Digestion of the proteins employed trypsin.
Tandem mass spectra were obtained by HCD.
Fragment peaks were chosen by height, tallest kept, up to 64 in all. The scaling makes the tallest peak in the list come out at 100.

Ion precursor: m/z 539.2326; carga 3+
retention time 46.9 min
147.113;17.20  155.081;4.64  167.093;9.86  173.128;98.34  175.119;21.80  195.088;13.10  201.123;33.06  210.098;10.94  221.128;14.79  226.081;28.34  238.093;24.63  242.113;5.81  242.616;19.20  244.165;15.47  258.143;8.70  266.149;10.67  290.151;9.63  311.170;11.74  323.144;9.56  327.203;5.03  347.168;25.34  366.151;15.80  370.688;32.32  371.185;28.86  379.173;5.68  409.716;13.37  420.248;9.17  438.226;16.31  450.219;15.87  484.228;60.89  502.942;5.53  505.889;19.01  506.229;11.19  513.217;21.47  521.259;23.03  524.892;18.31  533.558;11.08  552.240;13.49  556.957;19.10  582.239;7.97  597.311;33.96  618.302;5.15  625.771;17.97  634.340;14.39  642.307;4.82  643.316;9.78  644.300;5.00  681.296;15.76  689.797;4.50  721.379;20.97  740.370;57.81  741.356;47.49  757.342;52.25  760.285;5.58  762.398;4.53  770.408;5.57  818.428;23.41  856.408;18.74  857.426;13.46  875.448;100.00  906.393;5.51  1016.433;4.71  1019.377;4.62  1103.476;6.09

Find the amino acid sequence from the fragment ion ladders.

A neutral mass of 1614.676 Da follows from the precursor at m/z 539.2326 with charge 3+.

y ions, from the C-terminus, starting at water plus a proton (19.018):
y1 175.119: +156.101 = R
y2 290.151: +115.032 = D
y3 347.168: +57.017 = G
y4 484.228: +137.060 = H
y5 597.311: +113.083 = L/I
y6 757.342: +160.031 = C(+57.02)
y7 856.408: +99.066 = V
y8 1016.433: +160.025 = C(+57.02)
y9 1103.476: +87.043 = S
Gap between the last y ion and the whole peptide (MH+): 512.21 = an unread stretch

From a start of one proton (1.007), the b ions read from the N-terminal end:
b? 238.093: +237.086 = an unread stretch
b? 366.151: +128.058 = Q
b? 513.217: +147.066 = F
b? 760.285: +247.068 = a mass that would fit C(+57.02) + S
b? 1019.377: +259.092 = a mass that would fit C(+57.02) + V, or M + Q

Combined: [gap 237.086]QFSC[Carbamidomethyl]VC[Carbamidomethyl]LHGDR. These steps give only the mass of each gap. Leu and Ile weigh the same, so both are written L.

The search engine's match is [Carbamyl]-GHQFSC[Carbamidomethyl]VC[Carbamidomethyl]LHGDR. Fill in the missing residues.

Gap 237.086 -> [Carbamyl]-GH (237.086)
Its calculated mass is 1614.678 Da, and the precursor gives 1614.676.

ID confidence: 0.99
Assignments: 175.12: y1 +R | 290.15: y2 +D | 347.17: y3 +G | 484.23: y4 +H | 242.62: y4++ | 597.31: y5 +L | 757.34: y6 +C[Carbamidomethyl] | 379.17: y6++ | 856.41: y7 +V | 1016.43: y8 +C[Carbamidomethyl] | 1103.48: y9 +S | 552.24: y9++ | 625.77: y10++ +F | 689.80: y11++ +Q | 505.89: y12+++ +H | 238.09: b2 +[Carbamyl]-GH | 366.15: b3 +Q | 513.22: b4 +F | 760.29: b6 +SC[Carbamidomethyl] | 1019.38: b8 +VC[Carbamidomethyl] | 681.30: y11-NH3++ | 582.24: b5-H2O | 210.10: a2 | 533.56: parent-NH3+++